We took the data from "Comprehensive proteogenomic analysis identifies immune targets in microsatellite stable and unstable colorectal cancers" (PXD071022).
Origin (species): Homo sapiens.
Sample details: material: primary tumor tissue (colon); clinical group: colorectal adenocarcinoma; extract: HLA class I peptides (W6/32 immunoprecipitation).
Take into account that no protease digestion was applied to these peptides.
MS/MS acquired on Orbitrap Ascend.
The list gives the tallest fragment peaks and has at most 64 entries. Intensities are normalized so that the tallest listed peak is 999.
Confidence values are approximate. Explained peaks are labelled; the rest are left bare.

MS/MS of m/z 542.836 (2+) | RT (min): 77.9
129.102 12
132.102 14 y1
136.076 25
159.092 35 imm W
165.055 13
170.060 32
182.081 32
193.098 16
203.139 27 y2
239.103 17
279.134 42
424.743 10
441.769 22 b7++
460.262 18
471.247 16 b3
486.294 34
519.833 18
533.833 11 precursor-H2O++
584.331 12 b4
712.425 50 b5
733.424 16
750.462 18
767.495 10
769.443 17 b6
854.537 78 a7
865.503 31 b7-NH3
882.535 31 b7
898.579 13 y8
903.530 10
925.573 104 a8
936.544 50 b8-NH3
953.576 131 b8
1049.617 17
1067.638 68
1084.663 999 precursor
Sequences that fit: {"WQRLKGLAL": 0.99}
Mods: none; Formula: C51H85N15O11; Monoisotopic mass: 1083.6553 Da; Intensity explained: 80%; Taxon: Homo sapiens; Measured neutral mass: 1083.657 Da; Residues the ladder does not order: Q2-R3